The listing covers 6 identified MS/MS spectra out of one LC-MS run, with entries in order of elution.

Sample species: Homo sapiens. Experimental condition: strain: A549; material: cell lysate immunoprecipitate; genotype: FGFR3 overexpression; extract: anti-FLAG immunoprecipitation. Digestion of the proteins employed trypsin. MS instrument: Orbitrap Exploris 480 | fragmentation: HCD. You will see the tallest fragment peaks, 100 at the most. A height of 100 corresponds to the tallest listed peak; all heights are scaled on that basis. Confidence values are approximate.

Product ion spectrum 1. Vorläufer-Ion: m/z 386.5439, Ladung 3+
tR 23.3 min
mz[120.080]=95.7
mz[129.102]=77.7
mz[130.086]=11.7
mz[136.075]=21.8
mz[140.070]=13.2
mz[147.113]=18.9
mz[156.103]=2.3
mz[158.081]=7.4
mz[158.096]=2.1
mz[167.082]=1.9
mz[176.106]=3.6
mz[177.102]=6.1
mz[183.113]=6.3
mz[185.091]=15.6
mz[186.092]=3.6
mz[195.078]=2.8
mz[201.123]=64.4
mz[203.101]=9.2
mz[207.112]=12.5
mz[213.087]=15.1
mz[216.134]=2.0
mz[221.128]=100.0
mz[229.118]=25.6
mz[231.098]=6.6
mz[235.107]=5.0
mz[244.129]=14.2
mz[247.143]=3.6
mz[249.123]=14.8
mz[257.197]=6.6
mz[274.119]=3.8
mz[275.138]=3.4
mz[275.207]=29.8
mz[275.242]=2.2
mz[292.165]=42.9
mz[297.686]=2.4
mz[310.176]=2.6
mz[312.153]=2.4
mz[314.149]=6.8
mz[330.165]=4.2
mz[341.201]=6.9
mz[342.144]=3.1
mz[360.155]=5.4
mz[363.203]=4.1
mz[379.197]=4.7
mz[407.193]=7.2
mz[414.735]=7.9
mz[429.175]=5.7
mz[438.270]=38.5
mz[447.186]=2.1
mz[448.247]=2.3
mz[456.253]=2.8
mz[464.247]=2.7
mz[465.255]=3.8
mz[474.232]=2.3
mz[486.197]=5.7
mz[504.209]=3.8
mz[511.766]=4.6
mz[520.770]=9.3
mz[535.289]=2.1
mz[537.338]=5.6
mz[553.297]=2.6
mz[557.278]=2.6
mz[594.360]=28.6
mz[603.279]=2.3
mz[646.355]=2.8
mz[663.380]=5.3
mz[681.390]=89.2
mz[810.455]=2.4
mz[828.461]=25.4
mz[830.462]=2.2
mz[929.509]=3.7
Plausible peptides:
1) VETFSGVYKK	0.99
Peak identities:
| m/z | ion |
|---|---|
| 147.113 | y1 |
| 275.207 | y2 |
| 438.270 | y3 |
| 537.338 | y4 |
| 594.360 | y5 |
| 297.686 | y5 2+ |
| 681.390 | y6 |
| 341.201 | y6 2+ |
| 828.461 | y7 |
| 414.735 | y7 2+ |
| 929.509 | y8 |
| 465.255 | y8 2+ |
| 229.118 | b2 |
| 330.165 | b3 |
| 129.102 | y1-H2O |
| 130.086 | y1-NH3 |
| 257.197 | y2-H2O |
| 663.380 | y6-H2O |
| 810.455 | y7-H2O |
| 456.253 | y8-H2O 2+ |
| 520.770 | y9-H2O 2+ |
| 312.153 | b3-H2O |
| 603.279 | b6-H2O |
| 201.123 | a2 |
| 203.101 | ET-CO internal |
| 207.112 | FS-CO internal |
| 213.087 | ET-H2O internal |
| 221.128 | TF-CO internal |
| 231.098 | ET internal |
| 235.107 | FS internal |
| 244.129 | SGV internal |
| 249.123 | TF internal |
| 292.165 | YK internal |
| 407.193 | SGVY internal |
| 120.080 | immonium F |
| 136.075 | immonium Y |

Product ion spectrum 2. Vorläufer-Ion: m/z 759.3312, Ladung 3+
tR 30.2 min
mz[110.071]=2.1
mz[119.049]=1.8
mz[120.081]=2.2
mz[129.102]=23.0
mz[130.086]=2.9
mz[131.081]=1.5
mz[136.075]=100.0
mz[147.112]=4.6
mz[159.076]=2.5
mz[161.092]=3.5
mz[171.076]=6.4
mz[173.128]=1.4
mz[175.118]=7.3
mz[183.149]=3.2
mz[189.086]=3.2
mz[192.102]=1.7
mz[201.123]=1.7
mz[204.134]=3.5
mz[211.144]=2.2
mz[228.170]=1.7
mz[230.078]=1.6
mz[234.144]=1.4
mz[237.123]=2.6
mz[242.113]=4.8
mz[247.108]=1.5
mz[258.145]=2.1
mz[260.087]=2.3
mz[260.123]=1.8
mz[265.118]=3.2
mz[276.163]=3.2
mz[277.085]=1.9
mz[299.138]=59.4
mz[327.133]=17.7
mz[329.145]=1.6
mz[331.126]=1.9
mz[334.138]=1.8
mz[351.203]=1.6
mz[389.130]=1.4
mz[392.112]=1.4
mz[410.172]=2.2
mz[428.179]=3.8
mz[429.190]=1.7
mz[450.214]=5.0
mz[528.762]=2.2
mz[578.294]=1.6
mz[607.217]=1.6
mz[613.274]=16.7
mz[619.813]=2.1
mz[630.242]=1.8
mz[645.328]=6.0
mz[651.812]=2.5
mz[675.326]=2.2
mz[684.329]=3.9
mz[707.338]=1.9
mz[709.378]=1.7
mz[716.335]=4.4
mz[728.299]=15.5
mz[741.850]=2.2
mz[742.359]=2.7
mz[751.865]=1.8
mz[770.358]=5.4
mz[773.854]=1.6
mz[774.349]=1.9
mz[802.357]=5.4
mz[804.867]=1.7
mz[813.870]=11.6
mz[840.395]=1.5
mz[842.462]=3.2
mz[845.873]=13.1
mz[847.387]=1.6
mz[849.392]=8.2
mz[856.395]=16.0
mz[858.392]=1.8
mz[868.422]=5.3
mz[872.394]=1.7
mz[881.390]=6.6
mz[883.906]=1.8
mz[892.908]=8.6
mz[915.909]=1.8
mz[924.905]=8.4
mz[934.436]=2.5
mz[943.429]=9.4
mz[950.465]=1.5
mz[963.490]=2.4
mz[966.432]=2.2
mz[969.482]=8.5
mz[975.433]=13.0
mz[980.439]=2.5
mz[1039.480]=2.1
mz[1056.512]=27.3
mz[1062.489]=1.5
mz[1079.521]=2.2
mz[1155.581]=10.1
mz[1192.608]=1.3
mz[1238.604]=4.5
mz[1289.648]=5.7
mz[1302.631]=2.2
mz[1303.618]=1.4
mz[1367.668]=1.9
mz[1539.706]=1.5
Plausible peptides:
1) YYTSASGDEM[+15.9949]VSLKDYC[+71.0371]TR	0.90
Peak identities:
| m/z | ion |
|---|---|
| 175.118 | y1 |
| 276.163 | y2 |
| 450.214 | y3 |
| 613.274 | y4 |
| 728.299 | y5 |
| 856.395 | y6 |
| 969.482 | y7 |
| 1056.512 | y8 |
| 528.762 | y8 2+ |
| 1155.581 | y9 |
| 578.294 | y9 2+ |
| 1302.631 | y10 |
| 651.812 | y10 2+ |
| 716.335 | y11 2+ |
| 773.854 | y12 2+ |
| 802.357 | y13 2+ |
| 845.873 | y14 2+ |
| 881.390 | y15 2+ |
| 924.905 | y16 2+ |
| 975.433 | y17 2+ |
| 327.133 | b2 |
| 428.179 | b3 |
| 1039.480 | y8-NH3 |
| 619.813 | y10-CH4SO 2+ |
| 1367.668 | y11-CH4SO |
| 684.329 | y11-CH4SO 2+ |
| 741.850 | y12-CH4SO 2+ |
| 1539.706 | y13-CH4SO |
| 770.358 | y13-CH4SO 2+ |
| 813.870 | y14-CH4SO 2+ |
| 849.392 | y15-CH4SO 2+ |
| 872.394 | y15-H2O 2+ |
| 892.908 | y16-CH4SO 2+ |
| 915.909 | y16-H2O 2+ |
| 943.429 | y17-CH4SO 2+ |
| 966.432 | y17-H2O 2+ |
| 410.172 | b3-H2O |
| 299.138 | a2 |
| 131.081 | SA-CO internal |
| 159.076 | SA internal |
| 161.092 | TS-CO internal |
| 171.076 | TS-H2O internal |
| 173.128 | SL-CO internal |
| 189.086 | TS internal |
| 201.123 | SL internal |
| 237.123 | YT-CO internal |
| 242.113 | TSA-H2O internal |
| 247.108 | M[+15.9949]V internal |
| 260.087 | SGD internal |
| 260.123 | TSA internal |
| 265.118 | YT internal |
| 277.085 | EM[+15.9949] internal |
| 331.126 | ASGD internal |
| 389.130 | SGDE internal |
| 392.112 | DEM[+15.9949] internal |
| 136.075 | immonium Y |
| 774.349 | y12 2+ 13C |

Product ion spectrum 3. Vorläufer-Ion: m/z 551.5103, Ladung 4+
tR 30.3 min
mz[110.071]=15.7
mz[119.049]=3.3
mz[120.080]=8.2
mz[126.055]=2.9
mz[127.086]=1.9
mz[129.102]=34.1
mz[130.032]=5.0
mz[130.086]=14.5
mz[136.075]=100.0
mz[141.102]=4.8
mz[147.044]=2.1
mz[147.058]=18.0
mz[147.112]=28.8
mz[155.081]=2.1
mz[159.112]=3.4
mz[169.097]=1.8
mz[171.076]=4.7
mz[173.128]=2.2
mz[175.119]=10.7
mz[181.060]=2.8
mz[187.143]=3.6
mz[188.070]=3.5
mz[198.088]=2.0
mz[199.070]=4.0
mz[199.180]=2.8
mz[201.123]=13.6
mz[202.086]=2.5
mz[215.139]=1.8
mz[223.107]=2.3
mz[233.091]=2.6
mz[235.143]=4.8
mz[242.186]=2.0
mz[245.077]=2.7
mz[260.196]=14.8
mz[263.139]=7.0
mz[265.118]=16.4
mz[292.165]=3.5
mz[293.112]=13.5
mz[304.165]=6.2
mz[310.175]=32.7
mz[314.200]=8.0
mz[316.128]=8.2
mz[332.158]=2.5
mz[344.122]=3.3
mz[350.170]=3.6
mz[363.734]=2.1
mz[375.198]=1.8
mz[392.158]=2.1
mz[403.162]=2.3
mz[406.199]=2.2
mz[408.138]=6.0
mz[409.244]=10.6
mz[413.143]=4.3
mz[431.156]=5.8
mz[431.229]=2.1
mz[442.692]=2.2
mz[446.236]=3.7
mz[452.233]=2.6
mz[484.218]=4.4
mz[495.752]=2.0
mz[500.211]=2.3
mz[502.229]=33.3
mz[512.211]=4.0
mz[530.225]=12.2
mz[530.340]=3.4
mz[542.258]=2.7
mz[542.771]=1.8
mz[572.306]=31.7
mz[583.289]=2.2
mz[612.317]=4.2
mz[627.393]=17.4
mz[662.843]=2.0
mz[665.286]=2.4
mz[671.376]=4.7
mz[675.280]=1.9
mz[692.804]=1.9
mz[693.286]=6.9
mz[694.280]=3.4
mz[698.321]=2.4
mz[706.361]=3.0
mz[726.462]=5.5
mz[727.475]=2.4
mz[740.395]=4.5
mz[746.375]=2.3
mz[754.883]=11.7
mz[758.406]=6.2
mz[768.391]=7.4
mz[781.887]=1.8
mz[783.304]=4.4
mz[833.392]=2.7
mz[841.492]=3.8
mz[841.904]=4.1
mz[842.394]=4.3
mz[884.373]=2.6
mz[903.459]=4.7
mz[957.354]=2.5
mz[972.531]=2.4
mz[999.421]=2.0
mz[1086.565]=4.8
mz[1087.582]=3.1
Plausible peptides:
1) YEDIC[+71.0371]PSTHNMDVPNIKR	0.90
Peak identities:
| m/z | ion |
|---|---|
| 175.119 | y1 |
| 530.340 | y4 |
| 627.393 | y5 |
| 314.200 | y5 2+ |
| 726.462 | y6 |
| 363.734 | y6 2+ |
| 841.492 | y7 |
| 972.531 | y8 |
| 1086.565 | y9 |
| 612.317 | y10 2+ |
| 662.843 | y11 2+ |
| 706.361 | y12 2+ |
| 754.883 | y13 2+ |
| 841.904 | y14 2+ |
| 293.112 | b2 |
| 408.138 | b3 |
| 746.375 | y13-NH3 2+ |
| 833.392 | y14-NH3 2+ |
| 265.118 | a2 |
| 403.162 | DIC[+71.0371] internal |
| 110.071 | immonium H |
| 136.075 | immonium Y |

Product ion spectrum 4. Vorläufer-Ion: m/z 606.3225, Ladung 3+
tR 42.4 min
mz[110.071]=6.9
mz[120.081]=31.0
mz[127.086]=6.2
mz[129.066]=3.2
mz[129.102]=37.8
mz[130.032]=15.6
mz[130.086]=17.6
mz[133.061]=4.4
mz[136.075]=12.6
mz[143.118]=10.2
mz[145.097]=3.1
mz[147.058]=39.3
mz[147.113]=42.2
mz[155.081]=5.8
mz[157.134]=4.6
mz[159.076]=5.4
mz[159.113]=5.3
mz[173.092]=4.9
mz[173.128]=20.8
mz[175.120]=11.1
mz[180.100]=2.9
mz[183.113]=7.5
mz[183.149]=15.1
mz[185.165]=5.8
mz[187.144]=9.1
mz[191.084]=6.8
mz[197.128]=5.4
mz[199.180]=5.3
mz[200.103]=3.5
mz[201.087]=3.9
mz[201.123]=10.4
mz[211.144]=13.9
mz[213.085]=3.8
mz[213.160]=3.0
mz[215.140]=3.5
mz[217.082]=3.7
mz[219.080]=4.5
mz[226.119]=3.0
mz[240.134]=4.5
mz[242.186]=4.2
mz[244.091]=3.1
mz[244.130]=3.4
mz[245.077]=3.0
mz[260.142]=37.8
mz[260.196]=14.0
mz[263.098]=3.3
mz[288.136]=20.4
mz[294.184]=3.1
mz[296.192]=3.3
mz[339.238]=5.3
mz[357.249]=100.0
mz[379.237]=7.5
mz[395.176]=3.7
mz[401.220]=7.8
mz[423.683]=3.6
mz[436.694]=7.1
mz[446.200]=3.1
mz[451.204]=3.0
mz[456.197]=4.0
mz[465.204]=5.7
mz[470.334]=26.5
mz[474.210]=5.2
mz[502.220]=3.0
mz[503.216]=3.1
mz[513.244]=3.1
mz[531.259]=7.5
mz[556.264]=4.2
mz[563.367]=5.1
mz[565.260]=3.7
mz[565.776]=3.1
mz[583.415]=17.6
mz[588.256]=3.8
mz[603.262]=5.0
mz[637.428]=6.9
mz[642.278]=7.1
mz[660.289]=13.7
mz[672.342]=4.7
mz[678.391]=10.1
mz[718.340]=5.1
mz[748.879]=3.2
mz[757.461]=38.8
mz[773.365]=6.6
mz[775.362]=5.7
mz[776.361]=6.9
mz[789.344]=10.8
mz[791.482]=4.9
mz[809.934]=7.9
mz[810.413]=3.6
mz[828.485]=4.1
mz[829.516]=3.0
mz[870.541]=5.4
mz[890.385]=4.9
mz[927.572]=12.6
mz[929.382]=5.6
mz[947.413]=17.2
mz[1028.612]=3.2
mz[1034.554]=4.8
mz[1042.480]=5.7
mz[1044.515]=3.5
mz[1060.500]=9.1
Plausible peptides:
1) C[+71.0371]IKDEETGLC[+71.0371]LLPLK	0.90
Peak identities:
| m/z | ion |
|---|---|
| 147.113 | y1 |
| 260.196 | y2 |
| 357.249 | y3 |
| 470.334 | y4 |
| 583.415 | y5 |
| 757.461 | y6 |
| 379.237 | y6 2+ |
| 870.541 | y7 |
| 927.572 | y8 |
| 1028.612 | y9 |
| 288.136 | b2 |
| 531.259 | b4 |
| 660.289 | b5 |
| 789.344 | b6 |
| 395.176 | b6 2+ |
| 890.385 | b7 |
| 947.413 | b8 |
| 474.210 | b8 2+ |
| 1060.500 | b9 |
| 129.102 | y1-H2O |
| 130.086 | y1-NH3 |
| 242.186 | y2-H2O |
| 339.238 | y3-H2O |
| 200.103 | b3-NH3 2+ |
| 513.244 | b4-H2O |
| 436.694 | b7-H2O 2+ |
| 465.204 | b8-H2O 2+ |
| 1042.480 | b9-H2O |
| 147.058 | a1 |
| 260.142 | a2 |
| 159.076 | TG internal |
| 183.149 | LP-CO internal |
| 211.144 | LP internal |
| 217.082 | DE-CO internal |
| 244.130 | KD internal |
| 245.077 | DE internal |
| 401.220 | LC[+71.0371]L internal |

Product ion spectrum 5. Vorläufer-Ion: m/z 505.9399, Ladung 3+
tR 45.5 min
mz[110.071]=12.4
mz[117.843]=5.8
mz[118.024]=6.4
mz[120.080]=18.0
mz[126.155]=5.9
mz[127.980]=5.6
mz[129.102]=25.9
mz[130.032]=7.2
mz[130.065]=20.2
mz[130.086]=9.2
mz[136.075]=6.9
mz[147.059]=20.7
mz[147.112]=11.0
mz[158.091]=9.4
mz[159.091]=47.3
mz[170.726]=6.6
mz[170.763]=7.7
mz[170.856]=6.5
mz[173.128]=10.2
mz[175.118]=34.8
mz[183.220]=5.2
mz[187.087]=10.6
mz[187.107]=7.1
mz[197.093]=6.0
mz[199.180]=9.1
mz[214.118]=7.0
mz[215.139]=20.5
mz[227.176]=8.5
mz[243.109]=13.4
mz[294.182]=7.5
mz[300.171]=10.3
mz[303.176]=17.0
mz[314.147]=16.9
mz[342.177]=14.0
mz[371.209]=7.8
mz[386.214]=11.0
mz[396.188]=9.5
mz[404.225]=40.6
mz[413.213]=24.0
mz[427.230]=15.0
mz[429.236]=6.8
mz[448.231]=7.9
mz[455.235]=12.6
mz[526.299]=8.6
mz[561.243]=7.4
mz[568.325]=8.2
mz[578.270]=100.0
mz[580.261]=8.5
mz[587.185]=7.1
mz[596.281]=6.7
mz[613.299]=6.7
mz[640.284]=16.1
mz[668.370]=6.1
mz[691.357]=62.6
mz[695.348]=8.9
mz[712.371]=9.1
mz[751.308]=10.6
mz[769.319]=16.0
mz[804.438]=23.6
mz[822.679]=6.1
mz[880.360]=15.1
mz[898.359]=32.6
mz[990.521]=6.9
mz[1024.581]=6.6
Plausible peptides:
1) VNQAIWLLC[+71.0371]TGAR	0.90
Peak identities:
| m/z | ion |
|---|---|
| 175.118 | y1 |
| 303.176 | y3 |
| 404.225 | y4 |
| 578.270 | y5 |
| 691.357 | y6 |
| 804.438 | y7 |
| 990.521 | y8 |
| 214.118 | b2 |
| 342.177 | b3 |
| 413.213 | b4 |
| 526.299 | b5 |
| 712.371 | b6 |
| 158.091 | y1-NH3 |
| 386.214 | y4-H2O |
| 561.243 | y5-NH3 |
| 197.093 | b2-NH3 |
| 396.188 | b4-NH3 |
| 695.348 | b6-NH3 |
| 199.180 | LL-CO internal |
| 227.176 | LL internal |
| 243.109 | NQ internal |
| 300.171 | IW internal |
| 314.147 | NQA internal |
| 371.209 | AIW internal |
| 427.230 | NQAI internal |
| 159.091 | immonium W |

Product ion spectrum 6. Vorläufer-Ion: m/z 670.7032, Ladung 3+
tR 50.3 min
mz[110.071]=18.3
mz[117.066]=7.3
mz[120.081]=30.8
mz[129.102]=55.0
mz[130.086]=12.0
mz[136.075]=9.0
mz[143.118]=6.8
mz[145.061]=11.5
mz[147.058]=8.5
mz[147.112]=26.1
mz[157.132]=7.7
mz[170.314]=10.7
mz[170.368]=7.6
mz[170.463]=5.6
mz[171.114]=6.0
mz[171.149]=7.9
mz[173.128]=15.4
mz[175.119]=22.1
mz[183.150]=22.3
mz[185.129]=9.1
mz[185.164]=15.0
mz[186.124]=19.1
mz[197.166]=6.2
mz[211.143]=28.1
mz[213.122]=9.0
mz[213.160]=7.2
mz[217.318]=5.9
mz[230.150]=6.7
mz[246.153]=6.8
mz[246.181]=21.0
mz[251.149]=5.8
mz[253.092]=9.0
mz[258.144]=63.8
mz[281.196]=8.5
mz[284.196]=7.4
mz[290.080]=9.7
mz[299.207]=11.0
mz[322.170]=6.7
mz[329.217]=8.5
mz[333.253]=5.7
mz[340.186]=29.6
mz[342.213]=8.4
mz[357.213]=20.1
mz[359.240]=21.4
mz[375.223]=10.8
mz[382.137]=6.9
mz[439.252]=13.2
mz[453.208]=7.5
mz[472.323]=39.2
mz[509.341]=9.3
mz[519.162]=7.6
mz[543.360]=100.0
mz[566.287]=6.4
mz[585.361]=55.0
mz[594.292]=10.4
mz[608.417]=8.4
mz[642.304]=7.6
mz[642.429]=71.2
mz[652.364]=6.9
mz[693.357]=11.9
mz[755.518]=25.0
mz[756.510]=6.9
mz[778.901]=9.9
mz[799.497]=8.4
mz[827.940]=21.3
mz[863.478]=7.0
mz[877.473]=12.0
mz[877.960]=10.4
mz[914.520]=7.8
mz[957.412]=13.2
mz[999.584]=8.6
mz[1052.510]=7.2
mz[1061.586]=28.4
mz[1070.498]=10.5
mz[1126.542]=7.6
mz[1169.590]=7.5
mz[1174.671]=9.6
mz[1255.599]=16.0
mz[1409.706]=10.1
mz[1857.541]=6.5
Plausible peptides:
1) GKLPIVNDC[+71.0371]DELVAIIAR	0.90
Peak identities:
| m/z | ion |
|---|---|
| 175.119 | y1 |
| 246.153 | y2 |
| 359.240 | y3 |
| 472.323 | y4 |
| 543.360 | y5 |
| 642.429 | y6 |
| 755.518 | y7 |
| 999.584 | y9 |
| 186.124 | b2 |
| 299.207 | b3 |
| 509.341 | b5 |
| 608.417 | b6 |
| 1126.542 | b10 |
| 1255.599 | b11 |
| 342.213 | y3-NH3 |
| 281.196 | b3-H2O |
| 284.196 | LVA internal |